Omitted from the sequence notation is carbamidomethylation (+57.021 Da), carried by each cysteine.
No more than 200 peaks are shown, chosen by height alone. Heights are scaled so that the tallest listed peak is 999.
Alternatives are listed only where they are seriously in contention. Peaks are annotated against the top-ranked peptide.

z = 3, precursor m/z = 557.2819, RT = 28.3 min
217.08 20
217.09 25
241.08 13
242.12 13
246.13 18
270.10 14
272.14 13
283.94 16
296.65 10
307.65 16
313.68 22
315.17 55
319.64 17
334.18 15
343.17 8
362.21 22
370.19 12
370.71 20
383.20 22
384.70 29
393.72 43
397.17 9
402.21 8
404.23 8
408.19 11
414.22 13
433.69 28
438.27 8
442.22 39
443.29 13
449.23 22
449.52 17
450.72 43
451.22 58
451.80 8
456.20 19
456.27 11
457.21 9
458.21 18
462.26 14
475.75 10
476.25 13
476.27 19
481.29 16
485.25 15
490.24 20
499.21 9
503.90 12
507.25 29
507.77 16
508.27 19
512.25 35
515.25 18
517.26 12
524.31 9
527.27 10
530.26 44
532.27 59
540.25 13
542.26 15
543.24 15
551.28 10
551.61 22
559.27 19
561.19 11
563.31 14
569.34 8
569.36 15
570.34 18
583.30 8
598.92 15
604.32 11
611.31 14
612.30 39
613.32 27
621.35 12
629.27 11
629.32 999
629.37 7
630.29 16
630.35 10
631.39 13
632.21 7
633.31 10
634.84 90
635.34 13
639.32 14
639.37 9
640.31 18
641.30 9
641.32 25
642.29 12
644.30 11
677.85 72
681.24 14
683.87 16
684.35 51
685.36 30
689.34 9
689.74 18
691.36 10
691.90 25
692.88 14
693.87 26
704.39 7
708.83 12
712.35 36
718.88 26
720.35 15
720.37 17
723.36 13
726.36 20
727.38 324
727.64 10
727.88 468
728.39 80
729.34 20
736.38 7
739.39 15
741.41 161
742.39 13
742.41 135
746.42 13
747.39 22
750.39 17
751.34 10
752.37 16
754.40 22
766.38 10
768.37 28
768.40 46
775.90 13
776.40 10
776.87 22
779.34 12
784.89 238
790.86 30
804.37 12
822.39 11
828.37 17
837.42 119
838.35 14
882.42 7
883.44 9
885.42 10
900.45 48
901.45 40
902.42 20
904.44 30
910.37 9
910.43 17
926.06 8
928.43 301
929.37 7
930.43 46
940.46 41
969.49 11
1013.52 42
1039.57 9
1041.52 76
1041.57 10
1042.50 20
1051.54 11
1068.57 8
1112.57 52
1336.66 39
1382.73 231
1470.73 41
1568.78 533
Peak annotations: 532.27 y4 | 629.32 y5 | 315.17 y5^2+ | 902.42 y7 | 508.27 y8^2+ | 1112.57 y9 | 634.84 y10^2+ | 1382.73 y11 | 727.38 y12^2+ | 1568.78 y13 | 784.89 y13^2+ | 217.08 b2 | 768.40 b7 | 384.70 b7^2+ | 928.43 b8 | 1041.52 b9 | 712.35 b12^2+ | 776.87 b13^2+ | 515.25 y4-NH3 | 611.31 y5-H2O | 612.30 y5-NH3 | 885.42 y7-NH3 | 718.88 y12-NH3^2+ | 775.90 y13-H2O^2+ | 270.10 b3-H2O | 540.25 b5-H2O | 319.64 b6-NH3^2+ | 750.39 b7-H2O | 910.43 b8-H2O | 456.20 b8-NH3^2+ | 512.25 b9-H2O^2+ | 768.37 b13-NH3^2+ | 1013.52 a9 | 551.28 parent-H2O^3+ | 551.61 parent-NH3^3+ | 383.20 internal PER | 481.29 internal NRPL | 527.27 internal RPLC | 727.88 y12^2+ 13C | 728.39 y12^2+ 13C2 | 776.40 y13-H2O^2+ 13C
Possible sequences:
- TDANRPLCLPEREV	almost certain, 99%
Molecular formula: C69H116N22O24S; Precursor mass error: -0.9 ppm; Cleavages seen: 12 of 13; Protein match: Acyl-[acyl-carrier-protein]--UDP-N-acetylglucosamine O-acyltransferase (lpxA, B8GWR1)

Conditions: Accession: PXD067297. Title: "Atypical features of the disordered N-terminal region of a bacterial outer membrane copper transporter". The sample is from Caulobacter vibrioides NA1000. The digest was prepared with trypsin. The spectra were recorded on timsTOF Pro.